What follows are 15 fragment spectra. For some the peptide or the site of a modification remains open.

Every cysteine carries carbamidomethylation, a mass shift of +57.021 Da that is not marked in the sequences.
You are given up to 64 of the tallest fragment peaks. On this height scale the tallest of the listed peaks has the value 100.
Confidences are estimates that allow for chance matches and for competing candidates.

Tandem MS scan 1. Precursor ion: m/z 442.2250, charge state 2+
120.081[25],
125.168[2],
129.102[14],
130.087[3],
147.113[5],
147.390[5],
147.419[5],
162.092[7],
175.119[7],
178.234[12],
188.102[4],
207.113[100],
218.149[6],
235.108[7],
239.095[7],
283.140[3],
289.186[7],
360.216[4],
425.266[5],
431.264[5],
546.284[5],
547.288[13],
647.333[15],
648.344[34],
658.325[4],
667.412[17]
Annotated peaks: none
Proposed sequence: unassigned

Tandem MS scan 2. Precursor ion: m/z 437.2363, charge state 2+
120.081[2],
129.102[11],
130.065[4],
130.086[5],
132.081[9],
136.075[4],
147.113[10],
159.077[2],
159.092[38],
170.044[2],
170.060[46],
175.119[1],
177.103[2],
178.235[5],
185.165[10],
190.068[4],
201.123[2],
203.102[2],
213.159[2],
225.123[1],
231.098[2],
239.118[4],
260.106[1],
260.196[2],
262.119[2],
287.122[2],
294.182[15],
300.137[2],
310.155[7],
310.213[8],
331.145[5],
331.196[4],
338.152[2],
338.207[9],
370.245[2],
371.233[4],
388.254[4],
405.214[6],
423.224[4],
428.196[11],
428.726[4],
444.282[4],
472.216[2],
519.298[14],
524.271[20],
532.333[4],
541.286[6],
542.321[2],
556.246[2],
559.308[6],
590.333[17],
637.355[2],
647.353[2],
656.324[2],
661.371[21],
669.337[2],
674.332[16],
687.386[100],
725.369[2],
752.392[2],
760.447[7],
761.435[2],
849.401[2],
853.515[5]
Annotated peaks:
- y1 +K, 147.113
- y2 +L, 260.196
- y3 +Q, 388.254
- y4 +M, 519.298
- y5 +A, 590.333
- y6 +P, 687.386
- y1-H2O, 129.102
- y1-NH3, 130.086
- y3-H2O, 370.245
- y3-NH3, 371.233
- prec-NH3++, 428.726
- int(PAM), 300.137
- int(AMQ), 331.145
- int(PAMQ), 428.196
- immonium W, 159.092
Proposed sequence: WPAMQLK (prob. 0.98)

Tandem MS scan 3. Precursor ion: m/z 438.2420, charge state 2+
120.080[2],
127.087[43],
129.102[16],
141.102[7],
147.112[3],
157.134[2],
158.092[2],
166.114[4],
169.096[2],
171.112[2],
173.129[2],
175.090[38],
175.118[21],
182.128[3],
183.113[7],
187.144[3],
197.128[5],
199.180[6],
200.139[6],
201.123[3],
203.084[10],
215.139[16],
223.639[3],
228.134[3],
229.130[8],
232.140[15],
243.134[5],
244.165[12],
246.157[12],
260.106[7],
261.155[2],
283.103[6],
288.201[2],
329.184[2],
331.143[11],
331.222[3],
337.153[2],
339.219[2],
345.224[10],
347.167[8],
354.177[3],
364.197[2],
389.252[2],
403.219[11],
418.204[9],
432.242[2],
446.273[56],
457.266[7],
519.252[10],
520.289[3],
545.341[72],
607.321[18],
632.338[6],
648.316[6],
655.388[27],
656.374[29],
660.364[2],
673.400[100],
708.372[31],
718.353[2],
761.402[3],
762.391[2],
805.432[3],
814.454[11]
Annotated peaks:
- y1 +R, 175.118
- y2 +A, 246.157
- y3 +V, 345.224
- y4 +T, 446.273
- y4++, 223.639
- y5 +V, 545.341
- y6 +Q, 673.400
- b2 +AM, 203.084
- b3 +Q, 331.143
- y1-NH3, 158.092
- y2-NH3, 229.130
- y6-H2O, 655.388
- y6-NH3, 656.374
- a2, 175.090
- int(VA), 171.112
- int(VT-CO), 173.129
- int(VT-H2O), 183.113
- int(QV-CO), 200.139
- int(VT), 201.123
- int(QV), 228.134
- int(MQ), 260.106
- int(QVT), 329.184
Proposed sequence: AMQVTVAR (prob. 0.95)

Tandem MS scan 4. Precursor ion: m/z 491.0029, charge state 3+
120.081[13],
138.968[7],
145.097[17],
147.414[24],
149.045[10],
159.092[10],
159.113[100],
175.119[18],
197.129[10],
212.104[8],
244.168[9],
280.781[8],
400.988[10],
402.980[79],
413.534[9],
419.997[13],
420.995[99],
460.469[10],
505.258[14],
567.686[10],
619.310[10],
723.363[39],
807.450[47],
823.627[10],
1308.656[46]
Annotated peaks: none
Proposed sequence: unidentified

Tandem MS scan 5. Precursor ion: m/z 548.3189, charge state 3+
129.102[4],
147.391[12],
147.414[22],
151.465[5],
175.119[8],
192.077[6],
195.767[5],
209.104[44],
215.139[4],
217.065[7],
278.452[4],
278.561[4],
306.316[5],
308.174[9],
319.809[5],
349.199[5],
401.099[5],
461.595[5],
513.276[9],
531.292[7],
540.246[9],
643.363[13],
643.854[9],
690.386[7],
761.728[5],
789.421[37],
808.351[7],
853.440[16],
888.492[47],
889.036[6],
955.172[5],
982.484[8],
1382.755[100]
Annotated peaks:
- y1 +R, 175.119
- y7, 888.492
- y11++, 643.363
- b9-H2O++, 513.276
Proposed sequence: KQTAKPTCKLLAQR (prob. 0.25) / other (prob. 0.75)

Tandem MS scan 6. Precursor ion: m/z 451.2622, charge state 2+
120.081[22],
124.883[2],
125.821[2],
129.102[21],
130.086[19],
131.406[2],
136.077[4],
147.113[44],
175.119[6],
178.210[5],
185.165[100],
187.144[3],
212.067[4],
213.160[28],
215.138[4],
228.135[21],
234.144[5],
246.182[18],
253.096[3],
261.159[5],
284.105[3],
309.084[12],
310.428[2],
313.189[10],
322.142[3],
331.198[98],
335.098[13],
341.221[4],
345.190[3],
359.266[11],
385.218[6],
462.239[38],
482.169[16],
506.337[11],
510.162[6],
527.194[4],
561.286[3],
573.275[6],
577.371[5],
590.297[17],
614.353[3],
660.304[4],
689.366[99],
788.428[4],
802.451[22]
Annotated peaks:
- y1 +K, 147.113
- y2 +S, 234.144
- y3 +P, 331.198
- y4 +M, 462.239
- y5 +Q, 590.297
- y6 +V, 689.366
- y6++, 345.190
- y7 +I, 802.451
- b2 +VI, 213.160
- y1-H2O, 129.102
- y1-NH3, 130.086
- y3-H2O, 313.189
- y5-NH3, 573.275
- a2, 185.165
- int(VQ), 228.135
- int(IVQ), 341.221
Proposed sequence: VIVQMPSK (prob. 0.99)

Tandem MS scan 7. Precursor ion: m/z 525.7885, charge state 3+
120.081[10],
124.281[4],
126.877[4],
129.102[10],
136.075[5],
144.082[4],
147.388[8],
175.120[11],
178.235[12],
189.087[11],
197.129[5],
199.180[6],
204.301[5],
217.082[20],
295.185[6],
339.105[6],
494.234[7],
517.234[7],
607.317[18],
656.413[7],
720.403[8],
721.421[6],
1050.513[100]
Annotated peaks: none
Proposed sequence: no reliable match

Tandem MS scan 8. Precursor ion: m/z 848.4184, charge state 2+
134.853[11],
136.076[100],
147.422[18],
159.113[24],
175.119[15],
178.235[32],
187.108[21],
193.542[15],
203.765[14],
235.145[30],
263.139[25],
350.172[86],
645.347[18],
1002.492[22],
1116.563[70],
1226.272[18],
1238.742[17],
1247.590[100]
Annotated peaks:
- y5, 645.347
- y8 +EEV, 1002.492
- y9 +N, 1116.563
- y10 +M, 1247.590
- b2 +SV, 187.108
- b3 +Y, 350.172
- a2, 159.113
- int(VY-CO), 235.145
- int(VY), 263.139
- immonium Y, 136.076
Proposed sequence: SVYVMNEEVLQQEK (prob. 0.90)

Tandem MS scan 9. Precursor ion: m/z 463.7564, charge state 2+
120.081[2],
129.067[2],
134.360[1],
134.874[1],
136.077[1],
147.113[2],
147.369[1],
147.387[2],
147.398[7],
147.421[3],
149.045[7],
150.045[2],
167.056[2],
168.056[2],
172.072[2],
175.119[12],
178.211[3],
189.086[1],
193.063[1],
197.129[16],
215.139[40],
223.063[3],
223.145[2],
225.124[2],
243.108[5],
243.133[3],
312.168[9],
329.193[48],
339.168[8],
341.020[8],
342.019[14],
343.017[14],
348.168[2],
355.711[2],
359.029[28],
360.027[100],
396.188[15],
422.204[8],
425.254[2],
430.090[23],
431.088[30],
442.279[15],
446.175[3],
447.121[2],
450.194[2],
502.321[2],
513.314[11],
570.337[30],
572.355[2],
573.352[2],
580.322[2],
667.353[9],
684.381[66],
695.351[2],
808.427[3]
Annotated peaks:
- y1 +R, 175.119
- y3 +PG, 329.193
- y4 +L, 442.279
- y5 +A, 513.314
- y6 +G, 570.337
- y7 +N, 684.381
- b2 +EI, 243.133
- y3-NH3, 312.168
- y4-NH3, 425.254
- y7-NH3, 667.353
- b2-H2O, 225.124
- b3-H2O, 339.168
- b4-H2O, 396.188
- a2, 215.139
- int(GA), 129.067
- int(NG), 172.072
- int(NGA), 243.108
Proposed sequence: EINGALPGR (prob. 0.98)

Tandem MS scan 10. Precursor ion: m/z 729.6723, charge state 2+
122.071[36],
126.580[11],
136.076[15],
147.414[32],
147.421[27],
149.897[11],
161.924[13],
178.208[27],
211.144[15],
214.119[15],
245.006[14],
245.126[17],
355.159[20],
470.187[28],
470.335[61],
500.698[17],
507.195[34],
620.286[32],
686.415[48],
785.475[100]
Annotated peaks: none
Proposed sequence: none found

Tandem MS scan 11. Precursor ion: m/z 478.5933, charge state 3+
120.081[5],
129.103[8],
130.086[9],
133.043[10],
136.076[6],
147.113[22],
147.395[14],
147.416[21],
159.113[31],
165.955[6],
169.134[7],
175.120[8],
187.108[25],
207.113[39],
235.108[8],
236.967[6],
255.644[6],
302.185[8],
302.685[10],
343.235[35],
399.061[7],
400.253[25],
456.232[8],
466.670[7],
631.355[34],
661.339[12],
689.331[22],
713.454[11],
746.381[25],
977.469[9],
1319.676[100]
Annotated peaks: none
Proposed sequence: unknown

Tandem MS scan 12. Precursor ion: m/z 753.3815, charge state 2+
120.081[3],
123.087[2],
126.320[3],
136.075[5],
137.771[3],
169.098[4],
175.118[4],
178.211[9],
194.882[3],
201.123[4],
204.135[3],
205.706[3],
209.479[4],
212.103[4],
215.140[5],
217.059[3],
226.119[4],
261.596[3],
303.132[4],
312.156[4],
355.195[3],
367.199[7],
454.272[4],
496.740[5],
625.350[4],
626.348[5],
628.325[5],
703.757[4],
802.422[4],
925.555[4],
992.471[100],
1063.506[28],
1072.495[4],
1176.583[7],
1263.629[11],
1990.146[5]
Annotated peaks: none
Proposed sequence: no confident match

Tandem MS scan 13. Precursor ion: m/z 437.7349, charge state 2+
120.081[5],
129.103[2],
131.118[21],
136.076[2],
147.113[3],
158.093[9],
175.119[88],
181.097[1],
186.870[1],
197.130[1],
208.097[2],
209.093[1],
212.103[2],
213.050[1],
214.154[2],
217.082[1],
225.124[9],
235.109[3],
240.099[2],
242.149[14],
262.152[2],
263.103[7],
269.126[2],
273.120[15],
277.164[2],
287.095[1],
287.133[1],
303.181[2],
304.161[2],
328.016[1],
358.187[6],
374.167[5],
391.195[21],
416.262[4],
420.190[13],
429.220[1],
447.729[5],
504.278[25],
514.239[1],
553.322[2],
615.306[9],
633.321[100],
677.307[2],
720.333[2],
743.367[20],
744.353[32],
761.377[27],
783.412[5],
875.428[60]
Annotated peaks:
- y1 +R, 175.119
- y2 +E, 304.161
- y3 +S, 391.195
- y4 +L, 504.278
- y5 +E, 633.321
- y6 +Q, 761.377
- b2 +LQ, 242.149
- y1-NH3, 158.093
- y2-NH3, 287.133
- y3-NH3, 374.167
- y5-H2O, 615.306
- y6-H2O, 743.367
- y6-NH3, 744.353
- b2-NH3, 225.124
- a2, 214.154
- prec-NH3++, 429.220
- int(SE), 217.082
Proposed sequence: LQELSER (prob. 0.95)

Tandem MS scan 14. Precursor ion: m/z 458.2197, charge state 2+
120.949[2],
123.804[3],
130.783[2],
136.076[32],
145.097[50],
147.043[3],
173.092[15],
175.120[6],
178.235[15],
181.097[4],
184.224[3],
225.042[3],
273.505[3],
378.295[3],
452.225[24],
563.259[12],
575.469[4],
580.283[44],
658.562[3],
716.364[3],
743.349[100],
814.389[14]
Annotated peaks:
- y1 +R, 175.120
- y3 +NY, 452.225
- y4 +Q, 580.283
- y5 +Y, 743.349
- y6 +A, 814.389
- b2 +TA, 173.092
- y4-NH3, 563.259
- a2, 145.097
- immonium Y, 136.076
Proposed sequence: TAYQNYR (prob. 0.85) / other (prob. 0.15)

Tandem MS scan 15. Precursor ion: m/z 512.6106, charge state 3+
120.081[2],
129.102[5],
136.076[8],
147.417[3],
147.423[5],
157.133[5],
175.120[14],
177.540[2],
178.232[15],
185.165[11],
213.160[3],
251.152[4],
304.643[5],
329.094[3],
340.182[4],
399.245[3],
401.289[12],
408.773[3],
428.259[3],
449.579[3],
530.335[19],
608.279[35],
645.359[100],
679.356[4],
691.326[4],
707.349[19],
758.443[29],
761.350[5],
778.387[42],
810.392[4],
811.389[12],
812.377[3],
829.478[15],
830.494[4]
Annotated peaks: none
Proposed sequence: unidentified

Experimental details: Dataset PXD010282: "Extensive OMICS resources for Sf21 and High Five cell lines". The study's record names Spodoptera frugiperda and Trichoplusia ni. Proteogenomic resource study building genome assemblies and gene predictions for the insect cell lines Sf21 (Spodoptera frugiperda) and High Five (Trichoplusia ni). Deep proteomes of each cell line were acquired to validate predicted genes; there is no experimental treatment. The sample was digested using trypsin. These are deconvoluted peaks, so an ion of higher charge, the precursor included, can appear at its 1+ m/z.